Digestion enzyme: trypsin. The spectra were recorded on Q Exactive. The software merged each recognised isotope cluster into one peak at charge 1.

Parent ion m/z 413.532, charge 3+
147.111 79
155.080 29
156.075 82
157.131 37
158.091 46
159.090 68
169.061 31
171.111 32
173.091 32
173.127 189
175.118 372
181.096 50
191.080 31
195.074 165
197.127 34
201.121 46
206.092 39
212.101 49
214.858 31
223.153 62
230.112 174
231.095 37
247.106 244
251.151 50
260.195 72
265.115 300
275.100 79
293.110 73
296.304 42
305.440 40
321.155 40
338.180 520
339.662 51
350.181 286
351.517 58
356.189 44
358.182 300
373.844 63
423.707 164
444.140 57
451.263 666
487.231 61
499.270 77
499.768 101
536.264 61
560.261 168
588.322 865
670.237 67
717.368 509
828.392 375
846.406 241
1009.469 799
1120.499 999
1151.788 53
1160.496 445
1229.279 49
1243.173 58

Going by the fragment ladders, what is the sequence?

Since the precursor at m/z 413.532 has charge 3+, its neutral mass is 1237.574 Da.

y ions in order from the C-terminus, measured from water plus a proton (19.018):
y1 175.118: +156.100 = R
y2 338.180: +163.062 = Y
y3 451.263: +113.083 = L/I
y4 588.322: +137.059 = H
y5 717.368: +129.046 = E
y6 846.406: +129.038 = E
y7 1009.469: +163.063 = Y
Remaining mass between the last y ion and MH+: 229.11 = tentatively Q + T, order unknown

Result: [229.11]YEEHLYR, incomplete where a mass is shown. Mass does not tell L from I, so L stands for either.

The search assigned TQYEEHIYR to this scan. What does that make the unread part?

229.11 = TQ (calculated 229.106)
Calculated mass 1237.573 Da; observed 1237.574 Da.

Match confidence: near certain, 99%
Explained peaks:
  158.091 y1-NH3+
  175.118 y1+
  212.101 b2-H2O+
  223.153 internal HI-CO
  230.112 b2+
  251.151 internal HI
  265.115 internal YE-CO
  275.100 internal YE-H2O
  293.110 internal YE
  321.155 y2-NH3+
  338.180 y2+
  350.181 y5-H2O++
  423.707 y6++
  451.263 y3+
  560.261 y8-H2O++
  588.322 y4+
  717.368 y5+
  828.392 y6-H2O+
  846.406 y6+
  1009.469 y7+
  1120.499 y8-NH3+